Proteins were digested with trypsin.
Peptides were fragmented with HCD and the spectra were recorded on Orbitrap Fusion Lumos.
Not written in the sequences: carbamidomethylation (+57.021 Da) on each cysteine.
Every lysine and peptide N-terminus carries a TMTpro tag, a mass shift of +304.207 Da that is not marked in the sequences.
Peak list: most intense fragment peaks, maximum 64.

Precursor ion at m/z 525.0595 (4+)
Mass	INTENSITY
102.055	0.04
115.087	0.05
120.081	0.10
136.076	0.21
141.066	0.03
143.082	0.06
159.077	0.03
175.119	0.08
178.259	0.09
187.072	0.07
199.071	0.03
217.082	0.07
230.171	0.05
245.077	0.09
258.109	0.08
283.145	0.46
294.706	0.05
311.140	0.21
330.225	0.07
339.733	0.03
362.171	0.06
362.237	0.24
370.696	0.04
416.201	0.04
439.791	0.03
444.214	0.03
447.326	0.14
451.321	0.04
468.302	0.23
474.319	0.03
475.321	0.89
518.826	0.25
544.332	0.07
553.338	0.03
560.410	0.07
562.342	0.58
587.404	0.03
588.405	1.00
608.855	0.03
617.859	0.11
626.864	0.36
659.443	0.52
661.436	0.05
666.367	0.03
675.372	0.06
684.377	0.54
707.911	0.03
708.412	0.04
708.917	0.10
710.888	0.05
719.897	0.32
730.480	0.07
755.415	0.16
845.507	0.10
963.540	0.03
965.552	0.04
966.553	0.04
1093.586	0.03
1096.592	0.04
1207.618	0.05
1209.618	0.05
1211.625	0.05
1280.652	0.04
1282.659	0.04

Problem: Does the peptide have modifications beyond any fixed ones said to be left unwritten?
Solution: No reportable modification.

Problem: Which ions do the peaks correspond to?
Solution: 175.119 = y1 | 339.733 = y3++ | 439.791 = y5++ | 468.302 = y6++ | 518.826 = y7++ | 562.342 = y8++ | 626.864 = y9++ | 684.377 = y10++ | 719.897 = y11++ | 755.415 = y12++ | 362.237 = b1 | 475.321 = b2 | 588.405 = b3 | 659.443 = b4 | 730.480 = b5 | 845.507 = b6 | 661.436 = y3-NH3 | 553.338 = y8-H2O++ | 617.859 = y9-H2O++ | 675.372 = y10-H2O++ | 710.888 = y11-H2O++ | 447.326 = a2 | 560.410 = a3 | 115.087 = int AA-CO | 141.066 = int TG-H2O | 143.082 = int AA | 159.077 = int TG | 187.072 = int AD | 199.071 = int ES-H2O | 217.082 = int ES | 245.077 = int DE | 258.109 = int AAD | 102.055 = immonium E

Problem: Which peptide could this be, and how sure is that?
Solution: GILAADESTGSIAKR
Conf.: 99%
Lower-ranked matches: -

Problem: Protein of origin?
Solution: Fructose-bisphosphate aldolase A (Aldoa, P05064), residues 29 to 43 (not unique: other genes encoding it, 1).

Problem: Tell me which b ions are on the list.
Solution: b1, b2, b3, b4, b5 and b6.